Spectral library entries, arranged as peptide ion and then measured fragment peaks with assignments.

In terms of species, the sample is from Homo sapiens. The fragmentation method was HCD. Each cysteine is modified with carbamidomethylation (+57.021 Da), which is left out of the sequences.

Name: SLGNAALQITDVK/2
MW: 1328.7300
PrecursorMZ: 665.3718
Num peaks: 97
127.051 2
128.107 4
129.103 9 y1-H2O
130.087 6 y1-NH3
147.113 12 y1
155.045 1
172.072 11 int. GN
173.129 100 a2
186.087 3 int. NA
198.087 4
199.145 2
201.123 23 b2
217.081 2 int. TD
223.108 1
226.083 2
227.139 2
228.170 4 y2-H2O
240.134 4 b3-H2O
241.093 1
242.150 8 int. LQ
243.108 10 int. GNA
246.181 29 y2
253.119 1
257.124 2 int. NAA
258.145 6 b3
269.125 8
285.120 1
285.155 4 int. LGN
295.103 7
297.119 9
309.156 2
311.172 2
313.187 3 int. ALQ
314.146 1 int. GNAA
316.150 1 int. TDV
325.186 2
327.166 12
330.168 1 int. ITD
337.151 5
343.199 2 y3-H2O
355.161 11 b4-NH3
356.158 1
361.208 9 y3
365.180 2
367.196 1
372.188 2 b4
380.192 8
382.210 4
384.151 1
384.225 1 int. AALQ
390.177 1
398.203 8
401.239 2
408.188 10
410.204 5
425.213 6 b5-H2O
426.199 11 b5-NH3
426.269 2 int. ALQI
427.217 1
429.235 3 int. ITDV
434.206 3
440.215 3
441.202 3
443.226 6 b5
451.230 4
458.226 4 int. QITD
462.256 19 y4
469.242 6
479.223 6
496.253 4 b6-H2O
497.235 7 b6-NH3
497.301 1
514.261 1 b6
538.266 2
557.296 2
571.307 3
575.341 17 y5
592.309 1
609.334 1 b7-H2O
610.319 3 b7-NH3
642.350 3
651.346 1
668.366 1
685.390 7 y6-H2O
686.374 14 y6-NH3
703.398 15 y6
713.390 2
741.412 1
782.441 1
812.457 1
816.482 34 y7
887.519 37 y8
889.518 1
958.556 19 y9
1072.595 6 y10
1112.593 5 y11-NH3
1129.619 21 y11
Probability: 99%